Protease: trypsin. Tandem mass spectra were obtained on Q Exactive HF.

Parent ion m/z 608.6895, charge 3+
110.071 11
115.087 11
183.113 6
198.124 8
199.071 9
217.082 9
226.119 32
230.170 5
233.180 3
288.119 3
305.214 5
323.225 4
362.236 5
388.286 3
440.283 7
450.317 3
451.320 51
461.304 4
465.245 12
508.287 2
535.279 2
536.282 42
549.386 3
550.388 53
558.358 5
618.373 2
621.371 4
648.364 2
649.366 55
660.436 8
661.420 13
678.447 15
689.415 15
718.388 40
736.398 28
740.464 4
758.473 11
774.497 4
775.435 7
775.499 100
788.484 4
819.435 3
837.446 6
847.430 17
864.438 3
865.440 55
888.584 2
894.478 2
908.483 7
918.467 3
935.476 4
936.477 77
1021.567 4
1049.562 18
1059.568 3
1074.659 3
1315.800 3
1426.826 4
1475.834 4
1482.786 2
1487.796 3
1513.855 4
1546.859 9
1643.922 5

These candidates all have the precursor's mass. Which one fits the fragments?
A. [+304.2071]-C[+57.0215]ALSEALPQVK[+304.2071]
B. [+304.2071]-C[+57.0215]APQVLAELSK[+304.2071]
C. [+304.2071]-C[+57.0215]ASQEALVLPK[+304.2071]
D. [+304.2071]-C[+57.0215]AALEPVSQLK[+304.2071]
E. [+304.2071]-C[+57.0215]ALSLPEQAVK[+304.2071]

A

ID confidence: 99%
Marked peaks:
y1: 451.320
y2: 550.388
y3: 678.447
y4: 775.499
y5: 888.584
b1: 465.245
b2: 536.282
b3: 649.366
b4: 736.398
b5: 865.440
b6: 936.477
b7: 1049.562
y3-H2O: 660.436
y3-NH3: 661.420
y4-NH3: 758.473
b4-H2O: 718.388
b5-H2O: 847.430
b6-H2O: 918.467
a2: 508.287
a3: 621.371
a5: 837.446
a6: 908.483
a7: 1021.567
int. PQ-CO: 198.124
int. SE-H2O: 199.071
int. SE: 217.082
int. PQ: 226.119
int. SEA: 288.119
intact tag: 305.214